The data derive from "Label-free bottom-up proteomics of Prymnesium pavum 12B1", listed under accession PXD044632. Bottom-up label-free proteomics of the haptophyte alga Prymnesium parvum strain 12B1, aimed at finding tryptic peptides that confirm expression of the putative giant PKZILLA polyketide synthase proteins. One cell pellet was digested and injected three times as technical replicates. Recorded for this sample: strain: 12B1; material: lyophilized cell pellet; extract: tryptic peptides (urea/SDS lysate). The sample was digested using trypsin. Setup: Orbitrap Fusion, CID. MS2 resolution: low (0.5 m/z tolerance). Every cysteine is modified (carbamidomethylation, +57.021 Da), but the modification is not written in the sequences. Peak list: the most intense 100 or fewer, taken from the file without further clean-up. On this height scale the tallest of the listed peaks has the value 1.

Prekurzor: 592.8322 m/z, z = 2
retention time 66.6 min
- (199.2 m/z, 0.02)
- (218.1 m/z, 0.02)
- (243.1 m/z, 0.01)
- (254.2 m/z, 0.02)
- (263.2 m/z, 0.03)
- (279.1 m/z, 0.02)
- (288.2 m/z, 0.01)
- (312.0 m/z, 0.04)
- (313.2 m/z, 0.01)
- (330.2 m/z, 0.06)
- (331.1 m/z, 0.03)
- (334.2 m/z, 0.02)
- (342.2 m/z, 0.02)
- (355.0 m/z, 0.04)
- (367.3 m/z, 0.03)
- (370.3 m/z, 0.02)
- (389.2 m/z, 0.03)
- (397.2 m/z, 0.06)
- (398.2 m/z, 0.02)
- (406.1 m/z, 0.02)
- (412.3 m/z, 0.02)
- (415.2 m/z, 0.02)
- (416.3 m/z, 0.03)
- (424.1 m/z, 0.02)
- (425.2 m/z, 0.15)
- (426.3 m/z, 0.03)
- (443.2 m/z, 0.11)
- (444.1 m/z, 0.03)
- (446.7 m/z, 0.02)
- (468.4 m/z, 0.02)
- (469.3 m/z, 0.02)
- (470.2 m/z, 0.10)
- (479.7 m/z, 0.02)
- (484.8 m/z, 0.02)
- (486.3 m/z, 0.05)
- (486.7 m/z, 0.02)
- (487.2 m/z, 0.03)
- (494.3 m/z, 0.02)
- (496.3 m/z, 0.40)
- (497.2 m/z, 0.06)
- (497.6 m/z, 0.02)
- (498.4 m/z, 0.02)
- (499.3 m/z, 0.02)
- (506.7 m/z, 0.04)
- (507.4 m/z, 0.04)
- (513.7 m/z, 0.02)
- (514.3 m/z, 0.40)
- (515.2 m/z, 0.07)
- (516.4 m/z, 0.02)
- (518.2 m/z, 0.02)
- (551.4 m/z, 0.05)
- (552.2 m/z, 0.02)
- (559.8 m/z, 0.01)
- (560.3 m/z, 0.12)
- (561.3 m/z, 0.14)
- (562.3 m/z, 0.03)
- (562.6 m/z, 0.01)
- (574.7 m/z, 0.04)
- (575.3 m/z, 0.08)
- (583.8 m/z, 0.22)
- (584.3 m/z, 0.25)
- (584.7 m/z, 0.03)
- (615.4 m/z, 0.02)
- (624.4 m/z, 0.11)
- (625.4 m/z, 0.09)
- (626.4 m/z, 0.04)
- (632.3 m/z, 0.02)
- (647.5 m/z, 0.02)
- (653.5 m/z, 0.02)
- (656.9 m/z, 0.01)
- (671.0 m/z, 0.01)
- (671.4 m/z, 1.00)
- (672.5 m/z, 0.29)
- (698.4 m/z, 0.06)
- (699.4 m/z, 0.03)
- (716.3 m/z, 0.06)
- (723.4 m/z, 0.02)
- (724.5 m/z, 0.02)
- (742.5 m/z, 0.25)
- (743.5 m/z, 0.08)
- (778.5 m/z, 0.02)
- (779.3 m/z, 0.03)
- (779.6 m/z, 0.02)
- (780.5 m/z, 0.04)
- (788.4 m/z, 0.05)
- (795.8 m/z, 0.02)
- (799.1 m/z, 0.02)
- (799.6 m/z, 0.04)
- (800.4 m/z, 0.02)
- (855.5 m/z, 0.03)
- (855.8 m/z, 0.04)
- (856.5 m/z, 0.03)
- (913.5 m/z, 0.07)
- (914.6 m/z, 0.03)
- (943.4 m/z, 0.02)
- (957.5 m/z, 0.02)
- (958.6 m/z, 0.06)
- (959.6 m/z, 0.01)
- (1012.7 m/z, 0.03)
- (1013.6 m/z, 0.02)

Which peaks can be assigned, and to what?
y3 +QLR	416.3
y6 +PGT	671.4
y7 +A	742.5
y8 +L	855.5
b3 +ESL	330.2
b4 +L	443.2
b5 +A	514.3
y4-H2O	499.3
y6-H2O	653.5
b4-H2O	425.2
b5-H2O	496.3
a4	415.2
a5	486.3
parent-H2O++	583.8
b4 isotope	444.1
b5-H2O isotope	497.2
b5 isotope	515.2
y6 isotope	672.5
y7 isotope	743.5

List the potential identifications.
ESLLAPGTQLR
Reliability: 99%
Alternatives: none in contention

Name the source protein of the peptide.
NAD(P)(+)--arginine ADP-ribosyltransferase (AB1Y20_016448, A0AB34IFX3), residues 689 to 699.

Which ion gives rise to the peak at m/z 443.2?
At m/z 443.2: b4, corresponding to the first 4 residues (ESLL), charge 1+.

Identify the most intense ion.
The signal at m/z 671.4 corresponds to y6, namely the last 6 residues (PGTQLR), charge 1+.

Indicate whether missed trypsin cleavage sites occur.
Zero missed sites.